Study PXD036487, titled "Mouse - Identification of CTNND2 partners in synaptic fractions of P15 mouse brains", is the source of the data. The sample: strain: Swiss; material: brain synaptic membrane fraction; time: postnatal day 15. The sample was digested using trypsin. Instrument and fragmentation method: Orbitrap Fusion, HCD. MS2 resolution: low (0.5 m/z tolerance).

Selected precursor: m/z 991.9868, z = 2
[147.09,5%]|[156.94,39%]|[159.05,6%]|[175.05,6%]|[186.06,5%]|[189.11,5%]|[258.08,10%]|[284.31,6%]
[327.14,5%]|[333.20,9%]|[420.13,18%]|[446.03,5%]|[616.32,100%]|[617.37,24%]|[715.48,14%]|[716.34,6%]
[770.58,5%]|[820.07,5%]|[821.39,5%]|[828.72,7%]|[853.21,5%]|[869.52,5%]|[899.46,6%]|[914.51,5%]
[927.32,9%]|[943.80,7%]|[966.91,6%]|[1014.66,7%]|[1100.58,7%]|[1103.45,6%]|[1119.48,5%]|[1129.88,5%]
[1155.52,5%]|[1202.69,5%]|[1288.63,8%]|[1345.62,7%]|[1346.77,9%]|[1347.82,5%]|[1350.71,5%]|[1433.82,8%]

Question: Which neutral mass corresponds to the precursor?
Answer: Evaluating 2 × (m/z − 1.00728) gives 1981.959 Da.

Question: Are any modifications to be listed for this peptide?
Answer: No modifications to list.

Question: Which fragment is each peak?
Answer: 147.09 (y1), 159.05 (immonium W), 189.11 (b2), 258.08 (b3-H2O), 333.20 (y2), 420.13 (y3), 446.03 (b5-H2O), 616.32 (y5), 617.37 (y5 M+1), 715.48 (y6), 716.34 (y6 M+1), 899.46 (y8), 1100.58 (y10), 1155.52 (b13), 1288.63 (y12), 1345.62 (y13), 1350.71 (b15-NH3)

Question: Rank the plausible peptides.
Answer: STSSTSSGSTSNALVPVSWK
How sure: 99%

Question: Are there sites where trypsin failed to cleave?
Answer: Zero.